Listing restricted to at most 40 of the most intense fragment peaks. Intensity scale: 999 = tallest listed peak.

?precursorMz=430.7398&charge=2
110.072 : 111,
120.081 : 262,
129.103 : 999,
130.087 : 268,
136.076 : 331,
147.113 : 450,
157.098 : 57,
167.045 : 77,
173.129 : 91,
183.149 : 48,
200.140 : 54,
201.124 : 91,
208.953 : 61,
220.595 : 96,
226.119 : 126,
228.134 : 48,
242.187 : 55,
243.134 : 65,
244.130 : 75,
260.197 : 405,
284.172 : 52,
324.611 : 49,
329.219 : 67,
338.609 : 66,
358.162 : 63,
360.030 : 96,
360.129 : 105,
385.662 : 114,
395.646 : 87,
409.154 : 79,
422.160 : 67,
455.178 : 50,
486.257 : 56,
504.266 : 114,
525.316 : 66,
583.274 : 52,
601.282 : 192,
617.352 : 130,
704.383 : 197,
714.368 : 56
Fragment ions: y1-H2O+ = 129.103, y1-NH3+ = 130.087, y1+ = 147.113, b2+ = 242.187, y2+ = 260.197, a3+ = 329.219, int(EDI) = 358.162, b4+ = 486.257, y4+ = 504.266, b5-H2O+ = 583.274, b5+ = 601.282, b6+ = 714.368
Top hit: IKDEDIK 65% or KVEEDLK 15% or KDLEEVK 5%
Different peptides fit this precursor.
Neutral mass: 859.465 Da

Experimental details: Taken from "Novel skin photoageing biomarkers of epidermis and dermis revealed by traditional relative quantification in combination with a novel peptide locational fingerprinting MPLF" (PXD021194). Sampled organism(s): Homo sapiens. The sample: material: skin epidermis. Peptides were produced with trypsin as the protease. MS instrument: Q Exactive | fragmentation: HCD.